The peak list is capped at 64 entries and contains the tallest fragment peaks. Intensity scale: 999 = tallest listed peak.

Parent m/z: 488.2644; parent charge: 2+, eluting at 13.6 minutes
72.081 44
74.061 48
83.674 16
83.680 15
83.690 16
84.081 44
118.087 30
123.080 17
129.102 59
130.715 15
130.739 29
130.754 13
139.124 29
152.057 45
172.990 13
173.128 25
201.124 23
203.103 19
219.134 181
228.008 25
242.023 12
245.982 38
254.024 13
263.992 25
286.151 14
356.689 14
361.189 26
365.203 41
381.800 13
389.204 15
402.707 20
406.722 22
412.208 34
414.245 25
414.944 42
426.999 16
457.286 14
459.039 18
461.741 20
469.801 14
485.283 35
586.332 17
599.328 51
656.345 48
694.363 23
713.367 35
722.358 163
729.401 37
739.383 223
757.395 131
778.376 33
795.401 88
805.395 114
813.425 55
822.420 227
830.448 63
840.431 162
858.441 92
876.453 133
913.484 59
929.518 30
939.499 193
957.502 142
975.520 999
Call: REKANGTTV (confidence 99%)
PTMs: none; Elemental formula: C39H70N14O15; Mass error: -0.3 ppm; Explained intensity: 53%; Bond coverage: 7 of 8; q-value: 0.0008
Fragment matches:
72.081 44 immonium V
74.061 48 immonium T
83.674 16 ?
83.680 15 ?
83.690 16 ?
84.081 44 immonium K-NH3
118.087 30 y1
123.080 17 ?
129.102 59 ?
130.715 15 ?
130.739 29 ?
130.754 13 ?
139.124 29 ?
152.057 45 ?
172.990 13 ?
173.128 25 ?
201.124 23 y2-H2O
203.103 19 ?
219.134 181 y2
228.008 25 ?
242.023 12 ?
245.982 38 ?
254.024 13 ?
263.992 25 ?
286.151 14 b2
356.689 14 ?
361.189 26 ?
365.203 41 ?
381.800 13 ?
389.204 15 ?
402.707 20 ?
406.722 22 ?
412.208 34 ?
414.245 25 b3
414.944 42 ?
426.999 16 ?
457.286 14 a4
459.039 18 ?
461.741 20 ?
469.801 14 ?
485.283 35 b4
586.332 17 ?
599.328 51 b5
656.345 48 b6
694.363 23 ?
713.367 35 ?
722.358 163 ?
729.401 37 a7
739.383 223 b7-H2O
757.395 131 b7
778.376 33 ?
795.401 88 ?
805.395 114 ?
813.425 55 ?
822.420 227 ?
830.448 63 a8
840.431 162 b8-H2O
858.441 92 b8
876.453 133 ?
913.484 59 ?
929.518 30 ?
939.499 193 ?
957.502 142 ?
975.520 999 prec

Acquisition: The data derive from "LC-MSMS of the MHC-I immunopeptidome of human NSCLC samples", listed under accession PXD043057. The sample under study is from Homo sapiens. Sample details: material: lung tumor tissue; clinical group: non-small cell lung carcinoma; extract: MHC class I immunoprecipitation (W6/32), eluted peptides. Data were acquired on peptides that had not been treated with a protease. The mass spectrometer used for acquisition was orbitrap.